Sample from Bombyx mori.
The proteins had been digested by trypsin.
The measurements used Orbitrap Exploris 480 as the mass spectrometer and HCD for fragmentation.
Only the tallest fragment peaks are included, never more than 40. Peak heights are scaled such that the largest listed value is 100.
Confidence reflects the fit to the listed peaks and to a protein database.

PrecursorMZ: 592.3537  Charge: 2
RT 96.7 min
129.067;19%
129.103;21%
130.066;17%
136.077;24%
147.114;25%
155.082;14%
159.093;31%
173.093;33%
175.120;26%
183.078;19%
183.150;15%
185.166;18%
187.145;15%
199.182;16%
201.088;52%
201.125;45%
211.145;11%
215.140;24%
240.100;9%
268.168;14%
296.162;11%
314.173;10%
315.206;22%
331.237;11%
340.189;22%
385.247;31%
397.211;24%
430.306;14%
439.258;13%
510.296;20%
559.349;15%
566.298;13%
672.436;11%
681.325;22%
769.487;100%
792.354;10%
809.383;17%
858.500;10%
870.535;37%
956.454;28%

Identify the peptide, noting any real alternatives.
EAITPLEVALK
P(correct): 99%

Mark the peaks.
y1-H2O (129.103), y1 (147.114), a2 (173.093), b2-H2O (183.078), int. PL-CO (183.150), int. IT-CO (187.145), b2 (201.088), int. PL (211.145), int. IT (215.140), b3-H2O (296.162), b3 (314.173), y3 (331.237), int. PLE (340.189), y7++ (385.247), b4-H2O (397.211), y4 (430.306), int. PLEV (439.258), int. PLEVA (510.296), y5 (559.349), y6 (672.436), y7 (769.487), y8 (870.535)

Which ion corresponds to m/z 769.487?
m/z: 769.487 | Ion: y7 | Description: the last 7 residues (PLEVALK), charge 1+

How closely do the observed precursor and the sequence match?
Expected m/z 592.3503; deviation +5.8 ppm.

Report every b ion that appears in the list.
b2 and b3.

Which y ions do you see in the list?
y1, y3, y4, y5, y6, y7 and y8.